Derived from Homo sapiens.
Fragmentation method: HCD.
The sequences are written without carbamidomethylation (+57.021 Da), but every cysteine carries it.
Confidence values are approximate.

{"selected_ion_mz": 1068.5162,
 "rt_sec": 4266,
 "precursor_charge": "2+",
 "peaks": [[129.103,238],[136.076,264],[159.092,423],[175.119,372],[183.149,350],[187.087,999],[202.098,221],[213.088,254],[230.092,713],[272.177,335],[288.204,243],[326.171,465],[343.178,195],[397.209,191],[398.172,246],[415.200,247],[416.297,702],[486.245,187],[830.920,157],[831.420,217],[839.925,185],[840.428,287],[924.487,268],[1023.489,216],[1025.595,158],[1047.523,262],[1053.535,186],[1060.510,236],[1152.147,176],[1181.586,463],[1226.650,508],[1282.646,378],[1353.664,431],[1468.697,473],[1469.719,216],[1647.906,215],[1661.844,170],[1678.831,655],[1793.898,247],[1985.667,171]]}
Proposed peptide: [Carbamyl]-WIDPLDATQEYTEDLRK [99%]
Modified residues: carbamylation on the N-terminus
Formula: C94H142N24O33
Monoisotopic mass: 2135.0171 Da
Error: +0.3 ppm
Intensity explained: 59%
Neutral mass: 2135.018 Da
Residues whose order the peaks leave open: P4-L5, Y11-D14, L15-K17
Matched peaks: y1-18 at 129.103 | immonium Y at 136.076 | immonium W at 159.092 | a1 at 202.098 | DP internal at 213.088 | b1 at 230.092 | IDP internal at 326.171 | b2 at 343.178 | PLDA internal at 397.209 | y3 at 416.297 | y14-18^2 at 830.920 | y14-17^2 at 831.420 | y14^2 at 839.925 | y14^2 M+1 at 840.428 | y7 at 924.487 | y8 at 1053.535 | y9 at 1181.586 | y10 at 1282.646 | y11 at 1353.664 | y12 at 1468.697 | y14 at 1678.831 | y15 at 1793.898